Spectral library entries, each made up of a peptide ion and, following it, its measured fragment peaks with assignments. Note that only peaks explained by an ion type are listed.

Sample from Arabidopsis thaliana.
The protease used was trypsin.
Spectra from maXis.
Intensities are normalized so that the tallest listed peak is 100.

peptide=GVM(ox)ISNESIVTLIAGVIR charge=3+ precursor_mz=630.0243
- m/z 304.13 intensiteit 22.9 (b3)
- m/z 444.29 intensiteit 70.0 (y4)
- m/z 504.24 intensiteit 13.2 (b5)
- m/z 515.33 intensiteit 41.5 (y5)
- m/z 628.41 intensiteit 89.4 (y6)
- m/z 741.50 intensiteit 23.2 (y7)
- m/z 834.36 intensiteit 15.5 (b8)
- m/z 842.54 intensiteit 100.0 (y8)
- m/z 929.43 intensiteit 17.9 (b9-H2O)
- m/z 941.61 intensiteit 64.5 (y9)
- m/z 947.44 intensiteit 12.8 (b9)
- m/z 1054.70 intensiteit 9.4 (y10)
- m/z 1129.55 intensiteit 10.6 (b11-H2O)
Probability: 99%

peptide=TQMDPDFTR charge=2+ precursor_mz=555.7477
- m/z 213.08 intensiteit 5.4 (b2-NH3)
- m/z 230.11 intensiteit 8.4 (b2)
- m/z 423.23 intensiteit 27.2 (y3)
- m/z 538.26 intensiteit 13.5 (y4)
- m/z 618.28 intensiteit 6.1 (y5-NH3)
- m/z 635.31 intensiteit 100.0 (y5)
- m/z 733.32 intensiteit 4.3 (y6-NH3)
- m/z 750.34 intensiteit 11.9 (y6)
- m/z 881.39 intensiteit 12.9 (y7)
Probability: 99%

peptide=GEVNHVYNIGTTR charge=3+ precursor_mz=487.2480
- m/z 258.14 intensiteit 11.7 (a3)
- m/z 276.17 intensiteit 13.9 (y2)
- m/z 351.18 intensiteit 34.7 (internal VNH)
- m/z 377.21 intensiteit 8.4 (y3)
- m/z 416.22 intensiteit 27.7 (y4-H2O)
- m/z 417.21 intensiteit 8.3 (y4-NH3)
- m/z 434.24 intensiteit 100.0 (y4)
- m/z 448.21 intensiteit 14.4 (b8-H2O++)
- m/z 450.24 intensiteit 18.7 (internal VNHV)
- m/z 522.26 intensiteit 7.7 (y9-NH3++)
- m/z 537.24 intensiteit 23.4 (b5)
- m/z 547.32 intensiteit 20.3 (y5)
- m/z 608.31 intensiteit 31.4 (a6)
- m/z 636.31 intensiteit 43.8 (b6)
- m/z 644.34 intensiteit 10.8 (y6-NH3)
- m/z 661.36 intensiteit 19.8 (y6)
- m/z 824.43 intensiteit 23.2 (y7)
- m/z 896.40 intensiteit 6.2 (b8-NH3)
- m/z 905.48 intensiteit 6.1 (y8-H2O)
- m/z 913.41 intensiteit 9.4 (b8)
- m/z 923.50 intensiteit 16.7 (y8)
Probability: 99%